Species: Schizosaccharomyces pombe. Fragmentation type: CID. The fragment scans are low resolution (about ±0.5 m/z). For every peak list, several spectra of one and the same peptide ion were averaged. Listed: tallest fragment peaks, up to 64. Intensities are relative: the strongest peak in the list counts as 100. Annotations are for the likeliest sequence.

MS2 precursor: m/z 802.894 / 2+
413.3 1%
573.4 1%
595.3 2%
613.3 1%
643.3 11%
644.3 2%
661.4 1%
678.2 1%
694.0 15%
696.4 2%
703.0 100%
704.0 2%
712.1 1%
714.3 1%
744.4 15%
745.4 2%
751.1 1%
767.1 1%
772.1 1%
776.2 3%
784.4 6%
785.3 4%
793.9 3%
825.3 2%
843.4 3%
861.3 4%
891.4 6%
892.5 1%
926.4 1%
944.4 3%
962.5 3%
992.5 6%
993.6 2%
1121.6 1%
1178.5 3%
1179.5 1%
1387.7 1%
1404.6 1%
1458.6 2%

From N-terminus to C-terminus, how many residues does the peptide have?
Peptide length = 15 residues.

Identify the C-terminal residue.
K, that is, lysine.

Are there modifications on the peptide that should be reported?
None.

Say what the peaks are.
643.3 y6
744.4 y7 +T
891.4 y8 +F
992.5 y9 +T
1178.5 y11 +GE
703.0 y13^2 +PE
714.3 b7
861.3 b8 +F
962.5 b9 +T
1458.6 b14
694.0 y13-H2O^2
843.4 b8-H2O
944.4 b9-H2O
793.9 precursor-H2O^2
644.3 y6 isotope
745.4 y7 isotope
892.5 y8 isotope
993.6 y9 isotope
1179.5 y11 isotope

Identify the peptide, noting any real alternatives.
- SLPEGETFTPQEAAK - very high, 99%

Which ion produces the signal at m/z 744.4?
At m/z 744.4 the ion is y7, which denotes the last 7 residues (TPQEAAK), charge 1+.

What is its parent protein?
Small ribosomal subunit protein mS45 (bot1, O60096), residues 225 to 239.